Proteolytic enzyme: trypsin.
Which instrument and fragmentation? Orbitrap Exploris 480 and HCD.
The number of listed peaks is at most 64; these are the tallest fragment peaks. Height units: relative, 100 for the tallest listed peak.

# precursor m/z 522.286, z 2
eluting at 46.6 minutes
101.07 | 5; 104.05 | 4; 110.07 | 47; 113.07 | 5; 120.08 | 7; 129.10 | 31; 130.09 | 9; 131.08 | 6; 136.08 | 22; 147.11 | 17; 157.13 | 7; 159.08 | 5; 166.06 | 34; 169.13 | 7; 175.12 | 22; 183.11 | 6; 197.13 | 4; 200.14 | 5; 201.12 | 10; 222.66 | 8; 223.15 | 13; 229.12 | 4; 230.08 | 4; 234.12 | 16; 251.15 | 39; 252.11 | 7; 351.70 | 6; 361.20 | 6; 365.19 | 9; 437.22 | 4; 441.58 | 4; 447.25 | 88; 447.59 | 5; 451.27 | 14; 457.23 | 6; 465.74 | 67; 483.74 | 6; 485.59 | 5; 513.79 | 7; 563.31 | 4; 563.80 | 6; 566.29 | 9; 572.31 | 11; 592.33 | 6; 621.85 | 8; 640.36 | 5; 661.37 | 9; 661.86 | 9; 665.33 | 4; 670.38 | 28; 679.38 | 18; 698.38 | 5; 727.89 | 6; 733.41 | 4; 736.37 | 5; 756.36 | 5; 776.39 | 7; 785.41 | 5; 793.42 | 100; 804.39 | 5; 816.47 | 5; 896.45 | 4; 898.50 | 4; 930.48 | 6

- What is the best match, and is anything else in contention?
  IHNIDYLR, 90%; alternatively IHNLDYLR, 10%
I/L variants: identical fragment masses.

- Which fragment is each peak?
  175.12	y1
451.27	y3
566.29	y4
679.38	y5
793.42	y6
930.48	y7
465.74	y7++
251.15	b2
365.19	b3
756.36	b6
661.37	y5-H2O
776.39	y6-NH3
457.23	y7-NH3++
223.15	a2
201.12	internal ID-CO
229.12	internal ID
252.11	internal HN
110.07	imm(H)
136.08	imm(Y)

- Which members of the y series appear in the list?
  y1, y3, y4, y5, y6 and y7.

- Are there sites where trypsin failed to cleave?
  Count: 0.